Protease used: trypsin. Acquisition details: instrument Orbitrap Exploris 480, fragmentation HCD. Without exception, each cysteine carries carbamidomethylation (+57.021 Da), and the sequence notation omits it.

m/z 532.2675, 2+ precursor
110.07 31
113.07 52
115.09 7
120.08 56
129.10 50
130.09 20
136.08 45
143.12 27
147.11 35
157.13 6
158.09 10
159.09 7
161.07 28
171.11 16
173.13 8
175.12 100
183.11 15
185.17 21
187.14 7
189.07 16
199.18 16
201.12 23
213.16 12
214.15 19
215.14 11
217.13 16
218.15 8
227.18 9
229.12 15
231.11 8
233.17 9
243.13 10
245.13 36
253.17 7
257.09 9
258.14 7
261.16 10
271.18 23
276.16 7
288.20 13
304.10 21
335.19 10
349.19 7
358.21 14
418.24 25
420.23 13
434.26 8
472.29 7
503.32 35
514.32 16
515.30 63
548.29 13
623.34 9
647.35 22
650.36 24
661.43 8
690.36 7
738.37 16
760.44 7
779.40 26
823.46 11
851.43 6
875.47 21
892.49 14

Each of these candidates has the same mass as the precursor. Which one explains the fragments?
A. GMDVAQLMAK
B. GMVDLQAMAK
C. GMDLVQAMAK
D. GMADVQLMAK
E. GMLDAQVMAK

Option: C; peptide: GMDLVQAMAK. b and y ions matched to peaks: 7 for A, 7 for B, 10 for C, 5 for D and 6 for E.

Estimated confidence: 0.99
Matched peaks: y1-H2O+ = 129.10, y1-NH3+ = 130.09, y1+ = 147.11, a2+ = 161.07, b2+ = 189.07, y2-NH3+ = 201.12, y2+ = 218.15, b3+ = 304.10, y3+ = 349.19, y4+ = 420.23, y5+ = 548.29, y6+ = 647.35, y7+ = 760.44, y8+ = 875.47